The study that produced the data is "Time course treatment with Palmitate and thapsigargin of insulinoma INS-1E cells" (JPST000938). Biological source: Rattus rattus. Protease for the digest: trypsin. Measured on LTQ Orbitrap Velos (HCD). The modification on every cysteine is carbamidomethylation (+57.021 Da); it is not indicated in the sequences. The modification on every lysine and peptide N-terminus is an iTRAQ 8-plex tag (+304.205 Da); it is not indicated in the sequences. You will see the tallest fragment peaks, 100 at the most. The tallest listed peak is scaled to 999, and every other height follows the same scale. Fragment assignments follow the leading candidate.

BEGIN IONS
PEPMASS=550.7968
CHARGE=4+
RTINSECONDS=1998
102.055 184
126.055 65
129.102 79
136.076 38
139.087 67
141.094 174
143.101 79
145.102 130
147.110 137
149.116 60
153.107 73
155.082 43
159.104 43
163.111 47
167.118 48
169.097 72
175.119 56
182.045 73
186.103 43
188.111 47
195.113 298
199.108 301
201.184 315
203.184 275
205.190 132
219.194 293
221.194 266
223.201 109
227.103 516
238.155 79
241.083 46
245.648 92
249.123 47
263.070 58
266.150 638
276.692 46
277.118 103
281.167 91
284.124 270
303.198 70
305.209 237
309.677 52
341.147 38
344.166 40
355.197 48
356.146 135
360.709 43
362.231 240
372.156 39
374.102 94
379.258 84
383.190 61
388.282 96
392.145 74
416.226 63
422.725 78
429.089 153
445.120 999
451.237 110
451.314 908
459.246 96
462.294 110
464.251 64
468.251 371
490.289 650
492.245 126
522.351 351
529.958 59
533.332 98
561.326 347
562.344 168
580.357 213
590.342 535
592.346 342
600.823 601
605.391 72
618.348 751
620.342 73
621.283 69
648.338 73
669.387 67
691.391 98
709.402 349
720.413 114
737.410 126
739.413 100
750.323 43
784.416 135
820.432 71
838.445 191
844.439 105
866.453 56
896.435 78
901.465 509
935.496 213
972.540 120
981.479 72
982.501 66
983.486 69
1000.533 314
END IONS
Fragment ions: [(451.314, "y(1)"), (580.357, "y(2)"), (709.402, "y(3)"), (355.197, "y(3)^2"), (838.445, "y(4)"), (935.496, "y(5)"), (468.251, "y(5)^2"), (600.823, "y(8)^2"), (820.432, "y(13)^2"), (362.231, "b(1)"), (490.289, "b(2)"), (561.326, "b(3)"), (618.348, "b(4)"), (844.439, "b(6)"), (901.465, "b(7)"), (1000.533, "b(8)"), (562.344, "y(2)-18"), (691.391, "y(3)-18"), (459.246, "y(5)-18^2"), (462.294, "a(2)"), (533.332, "a(3)"), (972.540, "a(8)"), (266.150, "int. PPA"), (284.124, "int. GPE"), (341.147, "int. GPEG"), (356.146, "int. PEE"), (383.190, "int. PEGV"), (492.245, "int. PPAPE"), (621.283, "int. PPAPEE"), (102.055, "E immonium"), (305.209, "tag ion")]
Ranking:
1. GQAGPEGVPPAPEEEK | very strong, 99%
Formula: C82[13C]14H154N24[15N]2O32; Bond coverage: 12 of 15; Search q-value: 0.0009; Protein match: Hypoxia up-regulated protein 1 (Hyou1, Q63617); Protein positions: 670-685